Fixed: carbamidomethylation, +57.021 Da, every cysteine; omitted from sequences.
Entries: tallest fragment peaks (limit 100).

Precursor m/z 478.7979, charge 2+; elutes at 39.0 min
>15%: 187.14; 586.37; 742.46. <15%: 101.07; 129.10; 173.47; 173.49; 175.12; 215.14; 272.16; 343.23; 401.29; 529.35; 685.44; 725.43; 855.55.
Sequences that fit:
#1 TIGVGQLIR: very strong
Modifications: none | Calculated mass: 955.5815 Da | Precursor mass error: -0.2 ppm | Organism: Schizosaccharomyces japonicus | Stretches of unproven order: none
Assignments:
y1: 175.12
y3: 401.29
y4: 529.35
y5: 586.37
y6: 685.44
y7: 742.46
y8: 855.55
b2: 215.14
b3: 272.16
y7-NH3: 725.43
a2: 187.14
imm. Q: 101.07

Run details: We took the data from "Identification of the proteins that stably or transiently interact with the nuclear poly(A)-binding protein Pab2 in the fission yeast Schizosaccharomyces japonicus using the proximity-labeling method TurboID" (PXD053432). Species: Schizosaccharomyces japonicus. Recorded for this sample: material: vegetative cells; genotype: Pab2-TurboID fusion; treatment: bait: Pab2-TurboID proximity labeling; extract: streptavidin enrichment of biotinylated proteins. Digestion was done with trypsin. MS2 spectra: HCD, acquired on Orbitrap Fusion.